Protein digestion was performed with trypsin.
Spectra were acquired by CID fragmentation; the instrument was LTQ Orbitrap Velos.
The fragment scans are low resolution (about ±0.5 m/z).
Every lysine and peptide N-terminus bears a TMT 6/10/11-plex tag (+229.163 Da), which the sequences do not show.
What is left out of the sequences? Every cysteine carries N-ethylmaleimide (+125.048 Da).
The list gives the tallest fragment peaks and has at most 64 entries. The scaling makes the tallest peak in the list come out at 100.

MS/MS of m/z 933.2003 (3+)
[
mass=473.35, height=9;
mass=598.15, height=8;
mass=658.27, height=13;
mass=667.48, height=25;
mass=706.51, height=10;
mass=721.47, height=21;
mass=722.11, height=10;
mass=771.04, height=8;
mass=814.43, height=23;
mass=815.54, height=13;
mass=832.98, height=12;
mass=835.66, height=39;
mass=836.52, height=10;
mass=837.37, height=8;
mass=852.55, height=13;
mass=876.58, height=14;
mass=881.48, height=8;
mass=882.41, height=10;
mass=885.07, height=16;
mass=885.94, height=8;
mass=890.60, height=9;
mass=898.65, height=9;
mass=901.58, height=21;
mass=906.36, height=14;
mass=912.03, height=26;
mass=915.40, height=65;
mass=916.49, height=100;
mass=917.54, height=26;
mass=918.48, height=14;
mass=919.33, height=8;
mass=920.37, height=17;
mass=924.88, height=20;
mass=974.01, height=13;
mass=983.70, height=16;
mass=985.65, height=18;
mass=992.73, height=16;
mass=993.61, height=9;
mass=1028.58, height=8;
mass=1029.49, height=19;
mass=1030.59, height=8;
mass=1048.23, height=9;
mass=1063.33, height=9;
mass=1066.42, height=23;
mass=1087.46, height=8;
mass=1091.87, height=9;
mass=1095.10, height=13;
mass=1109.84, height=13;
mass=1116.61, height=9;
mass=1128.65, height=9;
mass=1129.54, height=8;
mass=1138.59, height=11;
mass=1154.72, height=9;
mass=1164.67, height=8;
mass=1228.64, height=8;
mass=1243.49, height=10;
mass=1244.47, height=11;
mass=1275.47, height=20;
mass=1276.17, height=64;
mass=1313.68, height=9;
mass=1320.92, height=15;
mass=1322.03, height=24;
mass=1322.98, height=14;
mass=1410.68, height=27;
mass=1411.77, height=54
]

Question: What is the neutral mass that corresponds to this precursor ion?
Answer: Take the m/z, subtract 1.00728, multiply what remains by 3, and you get 2796.579 Da.

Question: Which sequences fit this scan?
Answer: KLGGDVSPTQIDVSQFGSFK
ID confidence: 99%

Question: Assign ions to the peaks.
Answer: y4 at 667.48; y7 at 1029.49; y8 at 1128.65; y9 at 1243.49; b6 at 1028.58; b9 at 1313.68; b10++ at 721.47; b12++ at 835.66; b13++ at 885.07; b16++ at 1066.42; a7 at 1087.46; y5 or b4 at 814.43; b15-H2O++ or y16-H2O++ at 983.70; b15++ or y16++ at 992.73; y7 iso1 at 1030.59

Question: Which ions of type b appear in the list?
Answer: b6, b9, b10, b12, b13 and b16.